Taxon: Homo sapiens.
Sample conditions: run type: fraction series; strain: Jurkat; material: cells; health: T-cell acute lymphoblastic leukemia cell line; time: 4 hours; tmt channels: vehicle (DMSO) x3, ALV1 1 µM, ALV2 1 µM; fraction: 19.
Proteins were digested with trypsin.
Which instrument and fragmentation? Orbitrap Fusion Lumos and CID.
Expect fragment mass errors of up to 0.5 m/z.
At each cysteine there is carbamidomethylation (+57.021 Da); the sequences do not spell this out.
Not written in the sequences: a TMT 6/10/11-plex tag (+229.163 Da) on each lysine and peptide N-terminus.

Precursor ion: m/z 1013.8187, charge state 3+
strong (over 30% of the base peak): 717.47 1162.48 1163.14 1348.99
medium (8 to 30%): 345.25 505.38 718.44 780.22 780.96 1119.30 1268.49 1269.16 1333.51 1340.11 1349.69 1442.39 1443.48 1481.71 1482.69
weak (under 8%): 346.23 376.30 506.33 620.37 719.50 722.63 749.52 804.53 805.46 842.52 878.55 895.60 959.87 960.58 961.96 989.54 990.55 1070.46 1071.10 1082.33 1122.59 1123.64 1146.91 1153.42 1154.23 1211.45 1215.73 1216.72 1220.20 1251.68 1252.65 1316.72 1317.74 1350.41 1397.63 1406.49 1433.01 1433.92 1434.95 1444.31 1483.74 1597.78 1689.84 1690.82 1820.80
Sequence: N(deam)GSLDSPGKQDTEEDEEEDEK - 90%; alternatively NGSLDSPGKQ(deam)DTEEDEEEDEK - 5%
Molecular formula: C116[13C]12H202N27[15N]3O54
Monoisotopic mass: 3038.4296 Da
Mass error: +1.5 ppm
Explained intensity: 34%
Bonds covered: 12 of 20
Protein match: Nuclear migration protein nudC (NUDC, Q9Y266)
Position in protein: 134-154
Measured neutral mass: 3038.434 Da
Residues whose order the peaks leave open: G2-D5, P7-Q10, T12-E13, D15-E16
Fragment assignments (first sequence): {"376.30": "y1", "505.38": "y2", "620.37": "y3", "749.52": "y4", "878.55": "y5", "1122.59": "y7", "1251.68": "y8", "1481.71": "y10", "1162.48": "y16++", "345.25": "b1", "717.47": "b5", "804.53": "b6", "722.63": "b10++", "780.22": "b11++", "1268.49": "b19++", "989.54": "y6-H2O", "506.33": "y2 isotope", "718.44": "b5 isotope", "1123.64": "y7 isotope"}